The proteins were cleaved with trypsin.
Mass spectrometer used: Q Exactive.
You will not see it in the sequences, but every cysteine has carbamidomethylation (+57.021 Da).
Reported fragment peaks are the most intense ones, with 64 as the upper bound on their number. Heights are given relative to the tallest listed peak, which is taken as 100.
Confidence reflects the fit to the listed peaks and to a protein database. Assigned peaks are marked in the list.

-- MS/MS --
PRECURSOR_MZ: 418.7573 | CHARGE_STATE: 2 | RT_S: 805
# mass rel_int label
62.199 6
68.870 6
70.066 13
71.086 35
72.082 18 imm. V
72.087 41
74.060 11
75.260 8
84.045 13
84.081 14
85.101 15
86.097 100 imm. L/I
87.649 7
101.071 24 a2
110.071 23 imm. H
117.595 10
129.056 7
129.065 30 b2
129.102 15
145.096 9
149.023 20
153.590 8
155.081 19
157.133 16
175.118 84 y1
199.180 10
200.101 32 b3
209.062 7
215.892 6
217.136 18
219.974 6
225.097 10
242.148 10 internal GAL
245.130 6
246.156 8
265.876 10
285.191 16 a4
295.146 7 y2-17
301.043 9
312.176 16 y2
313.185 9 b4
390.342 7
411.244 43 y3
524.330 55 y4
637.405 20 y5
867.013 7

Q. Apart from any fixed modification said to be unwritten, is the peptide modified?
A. No.

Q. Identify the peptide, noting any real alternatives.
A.
- AGALLVHR (confidence 0.99)

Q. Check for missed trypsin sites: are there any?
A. No site was missed.

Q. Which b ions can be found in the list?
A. b2, b3 and b4.

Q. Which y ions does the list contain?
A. y1, y2, y3, y4 and y5.